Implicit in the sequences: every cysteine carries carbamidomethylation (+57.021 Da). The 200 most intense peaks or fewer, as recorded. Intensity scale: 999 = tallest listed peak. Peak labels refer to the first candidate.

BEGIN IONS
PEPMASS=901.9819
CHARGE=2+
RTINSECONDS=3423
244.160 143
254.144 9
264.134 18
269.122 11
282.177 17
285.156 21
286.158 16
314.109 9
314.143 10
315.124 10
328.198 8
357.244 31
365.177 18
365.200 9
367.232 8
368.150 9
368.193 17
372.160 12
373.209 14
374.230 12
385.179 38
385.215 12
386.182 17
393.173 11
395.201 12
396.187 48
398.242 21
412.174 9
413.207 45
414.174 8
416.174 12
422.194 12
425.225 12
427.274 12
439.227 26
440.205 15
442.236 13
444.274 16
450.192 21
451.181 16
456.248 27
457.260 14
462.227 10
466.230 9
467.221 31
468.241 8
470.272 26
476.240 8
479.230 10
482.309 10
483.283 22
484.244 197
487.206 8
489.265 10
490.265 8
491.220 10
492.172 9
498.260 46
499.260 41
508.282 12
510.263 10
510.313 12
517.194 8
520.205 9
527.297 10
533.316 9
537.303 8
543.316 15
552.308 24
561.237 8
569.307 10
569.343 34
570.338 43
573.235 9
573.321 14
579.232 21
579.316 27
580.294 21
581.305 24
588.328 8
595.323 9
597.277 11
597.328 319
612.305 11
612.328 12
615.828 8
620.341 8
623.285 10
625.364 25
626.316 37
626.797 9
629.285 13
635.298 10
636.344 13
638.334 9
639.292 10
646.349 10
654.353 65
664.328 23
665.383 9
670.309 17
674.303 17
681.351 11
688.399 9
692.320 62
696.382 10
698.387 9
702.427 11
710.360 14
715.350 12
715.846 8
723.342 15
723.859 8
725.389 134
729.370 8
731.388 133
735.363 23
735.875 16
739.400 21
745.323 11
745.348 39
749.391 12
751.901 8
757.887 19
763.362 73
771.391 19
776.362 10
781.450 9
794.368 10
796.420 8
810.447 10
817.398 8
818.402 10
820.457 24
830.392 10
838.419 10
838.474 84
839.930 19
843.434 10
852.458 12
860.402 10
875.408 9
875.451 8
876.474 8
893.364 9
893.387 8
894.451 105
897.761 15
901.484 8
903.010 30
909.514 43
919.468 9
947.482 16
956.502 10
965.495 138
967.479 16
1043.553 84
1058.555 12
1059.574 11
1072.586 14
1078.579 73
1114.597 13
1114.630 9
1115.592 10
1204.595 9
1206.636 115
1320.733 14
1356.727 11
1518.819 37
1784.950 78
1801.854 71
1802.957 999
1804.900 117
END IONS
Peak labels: 244.160 = y2, 357.244 = y3, 444.274 = y4, 573.321 = y5, 731.388 = y7, 894.451 = y8, 965.495 = y9, 1078.579 = y10, 1206.636 = y12, 1518.819 = y15, 852.458 = y18++, 285.156 = b4, 413.207 = b5, 484.244 = b6, 597.328 = b7, 654.353 = b8, 725.389 = b9, 838.474 = b10, 909.514 = b11, 1072.586 = b12, 947.482 = y9-H2O, 843.434 = y18-H2O++, 395.201 = b5-H2O, 396.187 = b5-NH3, 466.230 = b6-H2O, 467.221 = b6-NH3, 579.316 = b7-H2O, 636.344 = b8-H2O, 820.457 = b10-H2O, 385.215 = a5, 1802.957 = prec, 314.143 = internal GGAQ, 393.173 = internal AYGT, 451.181 = internal YGTE
Ranked matches:
#1 VGGAQAIGALAYGTESIPK [99%]
Chemical formula: C80H131N21O26
Share of listed intensity explained: 56%
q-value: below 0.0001
Measured neutral mass: 1801.949 Da
Residues whose order the peaks leave open: G2-A4, G13-T14, P18-K19

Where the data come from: The peptides result from digestion with trypsin.